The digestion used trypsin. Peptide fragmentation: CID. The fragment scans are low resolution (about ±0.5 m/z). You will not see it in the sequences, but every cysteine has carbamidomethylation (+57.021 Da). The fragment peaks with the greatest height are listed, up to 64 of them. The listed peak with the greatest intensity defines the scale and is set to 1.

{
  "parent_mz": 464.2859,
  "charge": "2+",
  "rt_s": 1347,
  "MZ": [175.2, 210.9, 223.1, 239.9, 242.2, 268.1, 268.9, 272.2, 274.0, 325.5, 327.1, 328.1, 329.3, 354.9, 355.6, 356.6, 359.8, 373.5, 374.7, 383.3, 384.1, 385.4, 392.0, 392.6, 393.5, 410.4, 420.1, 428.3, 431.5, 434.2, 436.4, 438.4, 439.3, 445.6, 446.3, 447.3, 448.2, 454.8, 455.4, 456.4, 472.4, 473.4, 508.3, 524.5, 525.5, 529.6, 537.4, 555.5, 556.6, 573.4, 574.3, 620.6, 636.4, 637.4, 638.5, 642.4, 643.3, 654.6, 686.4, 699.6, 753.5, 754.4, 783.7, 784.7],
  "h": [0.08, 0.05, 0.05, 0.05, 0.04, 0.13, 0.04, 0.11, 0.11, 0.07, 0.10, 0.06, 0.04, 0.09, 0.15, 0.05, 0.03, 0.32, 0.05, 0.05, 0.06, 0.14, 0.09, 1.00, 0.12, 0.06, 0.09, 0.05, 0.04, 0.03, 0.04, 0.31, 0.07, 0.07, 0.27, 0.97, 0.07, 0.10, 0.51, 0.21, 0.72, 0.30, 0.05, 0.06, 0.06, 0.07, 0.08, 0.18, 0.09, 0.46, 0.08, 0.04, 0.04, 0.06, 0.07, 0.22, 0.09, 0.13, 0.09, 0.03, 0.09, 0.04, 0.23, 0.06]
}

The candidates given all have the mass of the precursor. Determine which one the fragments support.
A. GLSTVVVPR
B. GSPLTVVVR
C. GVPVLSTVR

The answer is B.

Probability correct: 0.99
Peak identities:
175.2  y_1
242.2  b_3
373.5  y_3
392.6  y_7 2+
438.4  b_5-H2O
439.3  b_5-H2O M+1
455.4  precursor-H2O 2+
472.4  y_4
473.4  y_4 M+1
537.4  b_6-H2O
555.5  b_6
573.4  y_5
574.3  y_5 M+1
654.6  b_7
686.4  y_6
753.5  b_8
754.4  b_8 M+1
783.7  y_7
784.7  y_7 M+1